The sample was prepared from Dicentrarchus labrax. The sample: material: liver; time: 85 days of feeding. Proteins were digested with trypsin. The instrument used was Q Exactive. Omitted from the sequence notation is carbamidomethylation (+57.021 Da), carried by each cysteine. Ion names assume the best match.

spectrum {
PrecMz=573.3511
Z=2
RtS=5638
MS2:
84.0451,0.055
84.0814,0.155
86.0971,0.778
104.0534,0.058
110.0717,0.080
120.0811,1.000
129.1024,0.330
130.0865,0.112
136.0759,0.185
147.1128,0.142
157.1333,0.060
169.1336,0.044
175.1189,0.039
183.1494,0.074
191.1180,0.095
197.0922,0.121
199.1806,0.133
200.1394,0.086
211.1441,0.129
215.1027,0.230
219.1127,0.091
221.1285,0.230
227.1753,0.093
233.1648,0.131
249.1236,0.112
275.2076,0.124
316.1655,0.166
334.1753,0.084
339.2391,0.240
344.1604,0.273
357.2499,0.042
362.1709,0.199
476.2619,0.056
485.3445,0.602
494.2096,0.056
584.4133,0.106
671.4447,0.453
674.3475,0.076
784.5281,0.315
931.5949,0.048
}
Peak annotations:
- y1 +K, 147.11
- y2 +K, 275.21
- y4 +PL, 485.34
- y5 +V, 584.41
- y6 +S, 671.44
- y7 +I, 784.53
- y8 +F, 931.59
- b2 +(+42.01)-AT, 215.10
- b3 +F, 362.17
- y1-H2O, 129.10
- y1-NH3, 130.09
- b2-H2O, 197.09
- b3-H2O, 344.16
- a3, 334.18
- int. PL-CO, 183.15
- int. PL, 211.14
- int. TF-CO, 221.13
- int. TF, 249.12
- int. PLK, 339.24
- Imm-K-NH3, 84.08
- Imm-L/I, 86.10
- Imm-F, 120.08
Proposed peptide: (+42.01)-ATFISVPLKK, 99%
PTMs: acetylation on the N-terminus
Elemental formula: C55H92N12O14
Precursor mass error: +1.8 ppm
Bonds covered: 7 of 9
Measured neutral mass: 1144.688 Da